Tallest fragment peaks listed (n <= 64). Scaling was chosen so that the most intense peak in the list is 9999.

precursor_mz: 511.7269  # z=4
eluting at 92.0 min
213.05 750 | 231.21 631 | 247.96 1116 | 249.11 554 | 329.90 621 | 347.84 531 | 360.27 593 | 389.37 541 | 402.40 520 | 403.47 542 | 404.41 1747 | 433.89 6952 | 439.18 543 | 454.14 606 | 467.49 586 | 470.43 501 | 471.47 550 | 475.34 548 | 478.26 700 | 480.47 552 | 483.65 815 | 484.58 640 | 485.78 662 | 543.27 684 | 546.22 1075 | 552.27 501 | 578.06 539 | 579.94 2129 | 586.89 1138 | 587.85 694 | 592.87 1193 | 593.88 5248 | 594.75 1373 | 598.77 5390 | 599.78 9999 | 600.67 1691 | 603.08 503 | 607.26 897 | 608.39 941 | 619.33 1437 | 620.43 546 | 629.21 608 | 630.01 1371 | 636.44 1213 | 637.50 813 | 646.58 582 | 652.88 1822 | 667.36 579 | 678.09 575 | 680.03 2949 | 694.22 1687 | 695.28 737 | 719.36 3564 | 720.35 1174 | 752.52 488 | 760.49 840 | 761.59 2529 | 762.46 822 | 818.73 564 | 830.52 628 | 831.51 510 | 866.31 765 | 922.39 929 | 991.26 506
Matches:
1. SC[Carbamidomethyl]C[Carbamidomethyl]DYSLHVDISEWHK[Label:13C(6)15N(2)] | 99%
Mods: carbamidomethylation on C2, carbamidomethylation on C3 and a heavy SILAC label on K16
Theoretical neutral mass: 2042.8706 Da
Share of listed intensity explained: 42%
Cleavages seen: 12 of 15
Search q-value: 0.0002
Fragment ions:
* 478.26 = y3
* 607.26 = y4
* 694.22 = y5
* 404.41 = y6²⁺
* 922.39 = y7
* 579.94 = y9²⁺
* 636.44 = y10²⁺
* 680.03 = y11²⁺
* 761.59 = y12²⁺
* 818.73 = y13²⁺
* 546.22 = y13³⁺
* 599.78 = y14³⁺
* 652.88 = y15³⁺
* 247.96 = b2
* 619.33 = b10²⁺
* 719.36 = b12²⁺
* 695.28 = y5 13C

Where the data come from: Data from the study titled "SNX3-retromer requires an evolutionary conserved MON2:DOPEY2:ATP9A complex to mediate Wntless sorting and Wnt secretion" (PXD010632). Organism of origin: Homo sapiens. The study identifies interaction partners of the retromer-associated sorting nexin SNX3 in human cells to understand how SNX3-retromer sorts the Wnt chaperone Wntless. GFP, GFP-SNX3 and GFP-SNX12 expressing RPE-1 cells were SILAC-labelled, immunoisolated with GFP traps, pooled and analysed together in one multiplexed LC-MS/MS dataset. SILAC-labelled (light/medium/heavy) RPE-1 cells lysed in NP40 buffer; GFP nanotrap immunoisolation; pooled beads eluted in LDS buffer; SDS-PAGE separation; LC-MS/MS on LTQ Orbitrap Velos. Sample conditions: strain: RPE-1; material: cell lysate; extract: GFP nanotrap immunoprecipitation; silac channels: GFP (light), GFP-SNX3 (medium), GFP-SNX12 (heavy). Protease: trypsin. Fragmentation was carried out by CID, with LTQ Orbitrap Velos as the instrument. Fragment masses are of low resolution, good to about 0.5 m/z.